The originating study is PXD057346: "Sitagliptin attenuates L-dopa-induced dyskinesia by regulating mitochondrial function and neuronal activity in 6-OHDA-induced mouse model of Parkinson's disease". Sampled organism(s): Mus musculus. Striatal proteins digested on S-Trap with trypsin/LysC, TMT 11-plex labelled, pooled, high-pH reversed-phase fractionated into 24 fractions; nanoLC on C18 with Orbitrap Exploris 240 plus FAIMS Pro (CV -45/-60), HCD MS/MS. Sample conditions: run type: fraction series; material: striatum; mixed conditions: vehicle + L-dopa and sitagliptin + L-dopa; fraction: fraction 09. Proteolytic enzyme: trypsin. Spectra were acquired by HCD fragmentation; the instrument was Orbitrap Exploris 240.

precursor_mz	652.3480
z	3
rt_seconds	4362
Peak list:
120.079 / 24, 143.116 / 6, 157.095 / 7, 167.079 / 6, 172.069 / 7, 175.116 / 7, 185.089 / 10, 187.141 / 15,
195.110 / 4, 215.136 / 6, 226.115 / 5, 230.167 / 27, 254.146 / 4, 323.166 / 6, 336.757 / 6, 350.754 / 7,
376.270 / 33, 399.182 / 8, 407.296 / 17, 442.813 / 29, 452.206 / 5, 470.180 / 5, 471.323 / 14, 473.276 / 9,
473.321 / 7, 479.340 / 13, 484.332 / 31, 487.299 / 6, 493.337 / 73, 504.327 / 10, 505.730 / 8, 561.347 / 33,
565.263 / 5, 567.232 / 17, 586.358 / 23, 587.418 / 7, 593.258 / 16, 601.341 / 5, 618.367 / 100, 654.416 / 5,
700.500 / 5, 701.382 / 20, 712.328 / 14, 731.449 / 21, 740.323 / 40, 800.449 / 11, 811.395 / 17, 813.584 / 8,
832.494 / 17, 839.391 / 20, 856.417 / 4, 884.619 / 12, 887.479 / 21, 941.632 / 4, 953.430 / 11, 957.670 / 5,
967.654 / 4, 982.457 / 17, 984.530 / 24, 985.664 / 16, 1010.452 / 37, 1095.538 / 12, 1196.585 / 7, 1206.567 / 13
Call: DRSSFFVNGLTLGGQK(+229.16)
P(correct): 99%
Modified residues: a TMT 6/10/11-plex tag on K16 | Molecular formula: C84[13C]4H140N23[15N]O26 | Monoisotopic mass: 1954.0475 Da | Share of listed intensity explained: 48% | Cleavages seen: 11 of 15 | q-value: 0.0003 | Protein's organism: Mus musculus
Annotation: imm. F (120.08), whole tag (230.17), y1 (376.27), y2-NH3 (487.30), y2 (504.33), b9 2+ (505.73), y3 (561.35), a5 (565.26), b5 (593.26), y4-NH3 (601.34), y4 (618.37), a6 (712.33), y5 (731.45), b6 (740.32), a7 (811.40), y6 (832.49), b7 (839.39), b8 (953.43), a9 (982.46), b9 (1010.45), b11-H2O (1206.57)